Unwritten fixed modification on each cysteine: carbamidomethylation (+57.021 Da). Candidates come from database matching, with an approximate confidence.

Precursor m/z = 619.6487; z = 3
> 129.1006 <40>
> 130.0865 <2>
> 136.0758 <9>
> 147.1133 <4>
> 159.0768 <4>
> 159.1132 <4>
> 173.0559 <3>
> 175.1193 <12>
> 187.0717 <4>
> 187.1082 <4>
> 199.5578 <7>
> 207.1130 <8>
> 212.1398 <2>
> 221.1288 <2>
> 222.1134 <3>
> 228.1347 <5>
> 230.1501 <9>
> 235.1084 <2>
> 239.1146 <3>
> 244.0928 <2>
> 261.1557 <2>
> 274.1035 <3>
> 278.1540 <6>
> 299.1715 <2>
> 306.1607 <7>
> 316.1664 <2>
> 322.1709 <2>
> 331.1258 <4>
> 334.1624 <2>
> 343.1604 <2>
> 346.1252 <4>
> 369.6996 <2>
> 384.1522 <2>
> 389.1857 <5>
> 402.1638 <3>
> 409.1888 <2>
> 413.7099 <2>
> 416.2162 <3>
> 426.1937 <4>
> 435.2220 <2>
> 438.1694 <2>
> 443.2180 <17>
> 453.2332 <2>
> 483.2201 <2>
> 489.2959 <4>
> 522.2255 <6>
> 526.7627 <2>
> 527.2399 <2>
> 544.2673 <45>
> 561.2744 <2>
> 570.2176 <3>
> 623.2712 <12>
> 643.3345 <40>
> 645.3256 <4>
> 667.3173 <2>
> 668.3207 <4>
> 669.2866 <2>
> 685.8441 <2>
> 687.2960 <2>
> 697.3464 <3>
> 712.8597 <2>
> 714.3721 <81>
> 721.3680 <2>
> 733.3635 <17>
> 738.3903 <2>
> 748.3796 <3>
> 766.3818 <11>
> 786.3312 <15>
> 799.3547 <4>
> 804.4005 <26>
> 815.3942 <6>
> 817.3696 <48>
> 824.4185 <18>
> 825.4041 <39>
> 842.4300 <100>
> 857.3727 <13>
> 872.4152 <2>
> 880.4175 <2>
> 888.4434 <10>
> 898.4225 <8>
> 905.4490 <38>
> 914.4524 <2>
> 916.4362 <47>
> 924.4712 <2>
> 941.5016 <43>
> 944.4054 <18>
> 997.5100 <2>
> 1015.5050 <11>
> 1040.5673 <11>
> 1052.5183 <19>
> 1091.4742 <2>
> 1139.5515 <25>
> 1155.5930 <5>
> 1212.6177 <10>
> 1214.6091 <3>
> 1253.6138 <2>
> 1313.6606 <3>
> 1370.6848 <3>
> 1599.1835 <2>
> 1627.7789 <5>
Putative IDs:
1) TKGEAGTGDVVQAVTHMR [98%]
Molecular formula: C76H129N25O27S
Precursor error: +1.7 ppm
Matched intensity: 63%
Observed mass: 1855.924 Da
Fragment assignments:
- internal-GT, 159.08
- internal-GD, 173.06
- y1, 175.12
- internal-GE, 187.07
- b2-H2O, 212.14
- y3(2+), 222.11
- internal-VQ, 228.13
- b2, 230.15
- internal-TH, 239.11
- internal-TGD, 274.10
- internal-VQA, 299.17
- y2, 306.16
- y5(2+), 322.17
- internal-GTGD, 331.13
- b8-NH3(2+), 343.16
- b9(2+), 409.19
- b4, 416.22
- y3-NH3, 426.19
- y3, 443.22
- b6, 544.27
- y5, 643.33
- b7, 645.33
- y13(2+), 685.84
- y6-NH3, 697.35
- y6, 714.37
- y14(2+), 721.37
- b9-H2O, 799.35
- b9, 817.37
- y7-H2O, 824.42
- y7-NH3, 825.40
- y7, 842.43
- a10, 888.44
- b10-H2O, 898.42
- b10, 916.44
- y8-NH3, 924.47
- y8, 941.50
- b11, 1015.51
- y9, 1040.57
- y10, 1155.59
- y11, 1212.62
- b13, 1214.61
- b14, 1313.66
- y13, 1370.68
- y16, 1627.78
Looks chimeric with: KTHNEGVFSAYTDEMK (3+), giving y1 147.11, y2 278.15, y4 522.23, y5 623.27, b6 667.32, b7 766.38, y6 786.33, y7 857.37, y8 944.41, y9 1091.47

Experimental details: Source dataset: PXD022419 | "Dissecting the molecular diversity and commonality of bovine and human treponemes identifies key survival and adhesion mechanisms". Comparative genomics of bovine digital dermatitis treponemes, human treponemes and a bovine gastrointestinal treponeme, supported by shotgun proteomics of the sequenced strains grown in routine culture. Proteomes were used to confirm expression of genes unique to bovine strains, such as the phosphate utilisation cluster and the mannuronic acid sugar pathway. Sample conditions: organism: Treponema phagedenis; material: cell pellet. Proteolytic enzyme: trypsin. Data acquired on Q Exactive.